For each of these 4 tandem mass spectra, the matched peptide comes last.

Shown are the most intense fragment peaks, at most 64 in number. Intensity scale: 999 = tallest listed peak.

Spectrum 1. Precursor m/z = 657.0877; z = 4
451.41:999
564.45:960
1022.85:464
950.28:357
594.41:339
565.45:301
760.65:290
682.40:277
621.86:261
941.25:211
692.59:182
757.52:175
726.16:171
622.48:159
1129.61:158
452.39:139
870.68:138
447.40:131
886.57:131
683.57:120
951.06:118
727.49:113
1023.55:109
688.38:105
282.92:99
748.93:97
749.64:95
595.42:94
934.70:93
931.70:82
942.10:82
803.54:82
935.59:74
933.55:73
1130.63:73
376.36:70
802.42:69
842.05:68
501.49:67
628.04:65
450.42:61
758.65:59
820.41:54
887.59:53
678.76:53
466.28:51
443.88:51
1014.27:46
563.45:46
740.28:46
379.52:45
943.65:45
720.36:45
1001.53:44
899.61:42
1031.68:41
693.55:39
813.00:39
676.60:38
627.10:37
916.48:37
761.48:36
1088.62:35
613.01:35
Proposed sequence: (+304.21)-AAFYEDQINYYDTYIK(+304.21) (confidence 0.99)
Modified residues: an iTRAQ 8-plex tag on the N-terminus and an iTRAQ 8-plex tag on K16; Share of listed intensity explained: 71%; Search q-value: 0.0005; Source protein: IQ motif containing GTPase activating protein 2 (Iqgap2, A0A8I6AM38); Residues the ladder does not order: N9-Y10
Peak labels:
- 451.41: y1
- 564.45: y2
- 282.92: y2^2+
- 727.49: y3
- 943.65: y5
- 692.59: y8^2+
- 748.93: y9^2+
- 813.00: y10^2+
- 870.68: y11^2+
- 376.36: b1
- 447.40: b2
- 594.41: b3
- 757.52: b4
- 886.57: b5
- 1001.53: b6
- 1129.61: b7
- 621.86: b8^2+
- 760.65: b10^2+
- 842.05: b11^2+
- 899.61: b12^2+
- 950.28: b13^2+
- 1031.68: b14^2+
- 613.01: b8-H2O^2+
- 941.25: b13-H2O^2+
- 1022.85: b14-H2O^2+
- 452.39: y1 isotope
- 565.45: y2 isotope
- 595.42: b3 isotope
- 758.65: b4 isotope
- 887.59: b5 isotope
- 1130.63: b7 isotope

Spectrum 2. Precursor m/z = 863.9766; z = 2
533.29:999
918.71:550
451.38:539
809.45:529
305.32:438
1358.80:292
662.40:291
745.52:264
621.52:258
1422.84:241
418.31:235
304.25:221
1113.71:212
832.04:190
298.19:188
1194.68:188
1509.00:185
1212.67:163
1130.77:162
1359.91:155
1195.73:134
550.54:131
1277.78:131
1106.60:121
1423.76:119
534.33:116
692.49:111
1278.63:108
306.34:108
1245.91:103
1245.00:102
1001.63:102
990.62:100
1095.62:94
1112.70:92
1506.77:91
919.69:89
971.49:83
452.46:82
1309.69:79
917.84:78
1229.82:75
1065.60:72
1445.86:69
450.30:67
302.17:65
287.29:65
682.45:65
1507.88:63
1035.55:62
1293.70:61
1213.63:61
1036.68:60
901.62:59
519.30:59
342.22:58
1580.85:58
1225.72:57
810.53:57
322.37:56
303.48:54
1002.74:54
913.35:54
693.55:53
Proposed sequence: (+304.21)-IDEM(+15.99)PEAAVK(+304.21) (confidence 0.99)
Modified residues: an iTRAQ 8-plex tag on the N-terminus, oxidation on M4 and an iTRAQ 8-plex tag on K10; Share of listed intensity explained: 48%; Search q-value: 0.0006; Source protein: Hepatoma-derived growth factor (Hdgf, Q8VHK7); Residues the ladder does not order: P5-E6
Peak labels:
- 451.38: y1
- 550.54: y2
- 621.52: y3
- 692.49: y4
- 918.71: y6
- 1065.60: y7
- 1194.68: y8
- 1309.69: y9
- 418.31: b1
- 533.29: b2
- 662.40: b3
- 809.45: b4
- 1035.55: b6
- 1106.60: b7
- 901.62: y6-NH3
- 452.46: y1 isotope
- 534.33: b2 isotope
- 693.55: y4 isotope
- 810.53: b4 isotope
- 919.69: y6 isotope
- 1195.73: y8 isotope

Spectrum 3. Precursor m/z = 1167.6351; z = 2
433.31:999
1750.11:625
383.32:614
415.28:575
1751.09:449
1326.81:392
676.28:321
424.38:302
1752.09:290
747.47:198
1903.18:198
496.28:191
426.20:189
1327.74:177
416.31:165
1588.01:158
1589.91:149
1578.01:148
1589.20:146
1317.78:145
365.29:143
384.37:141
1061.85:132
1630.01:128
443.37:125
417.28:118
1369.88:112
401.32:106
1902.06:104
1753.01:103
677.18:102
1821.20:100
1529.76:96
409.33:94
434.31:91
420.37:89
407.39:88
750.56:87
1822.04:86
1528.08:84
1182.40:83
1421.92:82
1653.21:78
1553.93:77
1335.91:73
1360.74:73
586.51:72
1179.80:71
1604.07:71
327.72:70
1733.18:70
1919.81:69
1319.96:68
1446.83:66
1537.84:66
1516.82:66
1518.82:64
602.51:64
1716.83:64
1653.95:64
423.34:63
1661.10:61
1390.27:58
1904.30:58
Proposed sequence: (+42.01)-ASLSLAPVNIFK(+304.21)AGADEER (confidence 0.99)
Modified residues: acetylation on the N-terminus and an iTRAQ 8-plex tag on K12; Share of listed intensity explained: 57%; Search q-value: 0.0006; Source protein: T-complex protein 1 subunit beta (Cct2, Q5XIM9); Residues the ladder does not order: A1-S4, P7-V8, N9-I10, G14-D16, E17-R19
Peak labels:
- 433.31: y3
- 676.28: y6
- 747.47: y7
- 1179.80: y8
- 1326.81: y9
- 1553.93: y11
- 1750.11: y13
- 1821.20: y14
- 401.32: b4
- 1588.01: b12
- 1902.06: b16
- 415.28: y3-H2O
- 1421.92: y10-H2O
- 383.32: b4-H2O
- 496.28: b5-H2O
- 384.37: b4-H2O isotope
- 434.31: y3 isotope
- 677.18: y6 isotope
- 1327.74: y9 isotope
- 1589.20: b12 isotope
- 1751.09: y13 isotope
- 1822.04: y14 isotope

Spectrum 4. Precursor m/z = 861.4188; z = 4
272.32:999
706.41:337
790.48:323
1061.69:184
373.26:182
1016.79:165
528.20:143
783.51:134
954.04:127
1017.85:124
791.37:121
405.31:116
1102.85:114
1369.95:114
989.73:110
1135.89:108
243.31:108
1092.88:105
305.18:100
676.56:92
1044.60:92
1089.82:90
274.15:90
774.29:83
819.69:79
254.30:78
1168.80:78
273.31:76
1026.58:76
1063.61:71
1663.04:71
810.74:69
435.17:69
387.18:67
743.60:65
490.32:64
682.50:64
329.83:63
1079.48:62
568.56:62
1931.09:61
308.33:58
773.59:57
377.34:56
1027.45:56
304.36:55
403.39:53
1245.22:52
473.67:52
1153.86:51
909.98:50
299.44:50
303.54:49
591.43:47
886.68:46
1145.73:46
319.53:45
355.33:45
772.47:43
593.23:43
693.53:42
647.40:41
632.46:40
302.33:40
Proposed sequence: (+304.21)-FDDGAGGDNEVQRTM(+15.99)LELINQLDGFDPR (confidence 0.90)
Modified residues: an iTRAQ 8-plex tag on the N-terminus and oxidation on M15; Share of listed intensity explained: 33%; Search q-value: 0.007; Source protein: 26S proteasome regulatory subunit 7 (Psmc2, Q63347); Residues the ladder does not order: F1-D3, G4-A5, G6-N9, E10-I19, N20-Q21, G24-F25, P27-R28
Peak labels:
- 272.32: y2
- 387.18: y3
- 591.43: y5
- 706.41: y6
- 819.69: y7
- 1061.69: y9
- 1145.73: y19^2+
- 682.50: b3
- 810.74: b5
- 1153.86: b9
- 254.30: y2-H2O
- 1044.60: y9-NH3

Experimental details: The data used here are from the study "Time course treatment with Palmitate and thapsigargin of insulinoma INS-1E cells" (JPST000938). The sample was prepared from Rattus rattus. enzyme=trypsin. Instrument: LTQ Orbitrap Velos (fragmentation by CID). Expect fragment mass errors of up to 0.5 m/z.